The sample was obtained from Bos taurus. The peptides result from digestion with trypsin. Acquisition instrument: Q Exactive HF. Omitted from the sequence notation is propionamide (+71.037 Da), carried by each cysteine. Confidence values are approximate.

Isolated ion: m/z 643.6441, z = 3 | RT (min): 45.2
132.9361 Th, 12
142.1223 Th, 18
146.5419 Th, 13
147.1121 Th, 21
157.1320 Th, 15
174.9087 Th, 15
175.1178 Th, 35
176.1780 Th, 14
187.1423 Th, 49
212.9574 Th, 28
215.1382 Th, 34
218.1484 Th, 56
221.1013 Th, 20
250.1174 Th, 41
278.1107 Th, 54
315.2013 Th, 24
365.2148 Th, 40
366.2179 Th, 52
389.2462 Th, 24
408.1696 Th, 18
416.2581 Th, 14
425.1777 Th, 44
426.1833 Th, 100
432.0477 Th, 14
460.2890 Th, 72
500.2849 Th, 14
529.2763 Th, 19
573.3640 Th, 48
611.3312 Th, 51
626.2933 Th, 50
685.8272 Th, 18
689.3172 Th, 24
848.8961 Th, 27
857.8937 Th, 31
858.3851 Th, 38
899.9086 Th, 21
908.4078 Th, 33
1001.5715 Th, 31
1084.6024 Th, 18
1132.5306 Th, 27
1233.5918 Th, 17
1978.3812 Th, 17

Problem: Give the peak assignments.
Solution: 175.1178 y(1) +R; 389.2462 y(3) +TI; 460.2890 y(4) +A; 573.3640 y(5) +L; 1132.5306 y(10); 1233.5918 y(11) +T; 685.8272 y(12) 2+ +H; 857.8937 y(15) 2+ +SEQ; 908.4078 y(16) 2+ +T; 215.1382 b(2) +LT; 848.8961 y(15)-H2O 2+; 899.9086 y(16)-NH3 2+; 187.1423 a(2)

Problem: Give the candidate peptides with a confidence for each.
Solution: LTSEQHTDDEEALATIR - 99%

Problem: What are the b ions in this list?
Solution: b2.